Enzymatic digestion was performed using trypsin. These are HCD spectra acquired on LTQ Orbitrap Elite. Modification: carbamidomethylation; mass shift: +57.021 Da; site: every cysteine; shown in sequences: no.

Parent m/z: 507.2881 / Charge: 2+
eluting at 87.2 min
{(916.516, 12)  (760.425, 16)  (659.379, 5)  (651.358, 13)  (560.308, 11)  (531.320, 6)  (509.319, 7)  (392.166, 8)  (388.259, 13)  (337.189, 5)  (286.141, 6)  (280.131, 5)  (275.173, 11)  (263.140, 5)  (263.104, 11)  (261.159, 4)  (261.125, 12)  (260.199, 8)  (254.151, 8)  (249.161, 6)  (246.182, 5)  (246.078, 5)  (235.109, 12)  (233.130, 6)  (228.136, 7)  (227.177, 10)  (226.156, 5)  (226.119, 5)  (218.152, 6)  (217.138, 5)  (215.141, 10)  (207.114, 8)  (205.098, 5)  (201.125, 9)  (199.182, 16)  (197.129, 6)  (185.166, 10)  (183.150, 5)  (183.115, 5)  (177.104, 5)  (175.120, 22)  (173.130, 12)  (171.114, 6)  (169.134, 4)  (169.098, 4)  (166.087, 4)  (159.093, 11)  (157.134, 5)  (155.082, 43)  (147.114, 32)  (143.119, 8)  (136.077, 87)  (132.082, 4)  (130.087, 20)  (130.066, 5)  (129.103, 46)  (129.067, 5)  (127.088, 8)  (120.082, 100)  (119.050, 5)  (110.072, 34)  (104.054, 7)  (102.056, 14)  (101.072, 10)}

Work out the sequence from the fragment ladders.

The precursor ion (m/z 507.2881, charge 2+) has a neutral mass of 1012.562 Da.

From a start of water plus a proton (19.018), the y ions read from the C-terminal end:
y1 147.114: +128.096 = K
y2 218.152: +71.038 = A
y3 275.173: +57.021 = G
y4 388.259: +113.086 = L/I
y6 560.308: +172.049 = possibly D + G (order not shown)
y7 659.379: +99.071 = V
y8 760.425: +101.046 = T
y 916.516: +156.091 = possibly R, or G + V (order not shown)
Last y -> MH+ (whole peptide): 97.05 = P

b-ion ladder, read starting at the N-terminus, from a single proton (1.007):
b2 155.082: +154.075 = possibly G + P (order not shown)
b3 254.151: +99.069 = V

From b 155.082, y 916.516 and the neutral mass: 57.02 = G

These steps get as far as PGVTV{172.049}LGAK, leaving the gaps open. I and L are not distinguished.

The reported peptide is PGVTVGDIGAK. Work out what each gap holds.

172.049 Da is GD, whose residues add up to 172.048.
The whole peptide comes to 1012.555 Da, against 1012.562 measured.

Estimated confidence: 0.99
Matched peaks:
m/z 127.088: a2
m/z 129.103: y1-H2O
m/z 130.087: y1-NH3
m/z 147.114: y1
m/z 155.082: b2
m/z 201.125: y2-NH3
m/z 218.152: y2
m/z 226.156: a3
m/z 254.151: b3
m/z 275.173: y3
m/z 286.141: int GDI
m/z 337.189: b4-H2O
m/z 388.259: y4
m/z 560.308: y6
m/z 659.379: y7
m/z 760.425: y8
m/z 916.516: y10